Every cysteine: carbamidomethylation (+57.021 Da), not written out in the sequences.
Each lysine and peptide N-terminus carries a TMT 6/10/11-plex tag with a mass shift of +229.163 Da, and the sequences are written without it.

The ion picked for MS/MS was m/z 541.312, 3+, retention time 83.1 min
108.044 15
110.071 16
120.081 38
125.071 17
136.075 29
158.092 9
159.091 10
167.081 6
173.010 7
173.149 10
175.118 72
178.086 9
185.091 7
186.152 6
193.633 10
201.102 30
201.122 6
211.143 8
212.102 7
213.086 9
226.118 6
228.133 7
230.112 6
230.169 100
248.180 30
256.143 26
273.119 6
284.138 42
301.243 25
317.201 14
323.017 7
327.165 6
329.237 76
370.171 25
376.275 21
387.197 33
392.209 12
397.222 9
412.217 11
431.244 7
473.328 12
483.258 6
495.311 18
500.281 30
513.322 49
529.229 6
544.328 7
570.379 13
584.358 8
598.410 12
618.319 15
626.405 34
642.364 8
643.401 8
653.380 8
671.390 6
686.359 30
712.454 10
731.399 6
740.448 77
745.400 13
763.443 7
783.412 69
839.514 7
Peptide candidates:
* VPSLNVPWLPDR, probability 0.99
Mods: only the fixed ones; Chemical formula: C73[13C]4H121N18[15N]O19; Calculated mass: 1620.9191 Da; Explained intensity: 67%; Protein match: Ribonuclease P protein subunit p38 (Rpp38, Q80UU2); Organism: Mus musculus; Precursor neutral mass: 1620.914 Da; Order taken from the database: P2-S3, P10-D11
What each peak is: 158.092 (y1-NH3) | 159.091 (immonium W) | 167.081 (int. PS-H2O) | 175.118 (y1) | 185.091 (int. PS) | 201.122 (int. SL) | 211.143 (int. LP) | 213.086 (int. PD) | 228.133 (int. LN) | 230.169 (intact tag) | 256.143 (int. PW-CO) | 273.119 (y2-NH3) | 284.138 (int. PW) | 301.243 (a1) | 329.237 (b1) | 370.171 (y3-NH3) | 387.197 (y3) | 392.209 (y6(2+)) | 397.222 (int. PWL) | 412.217 (int. PSLN) | 483.258 (y4-NH3) | 495.311 (b3-H2O) | 500.281 (y4) | 513.322 (b3) | 598.410 (a4) | 626.405 (b4) | 686.359 (y5) | 712.454 (a5) | 740.448 (b5) | 783.412 (y6) | 839.514 (b6)

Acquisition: The biological source of the sample is Mus musculus. Cleavage enzyme: trypsin. The peptide ions were fragmented by HCD; the mass spectrometer was Q Exactive Plus.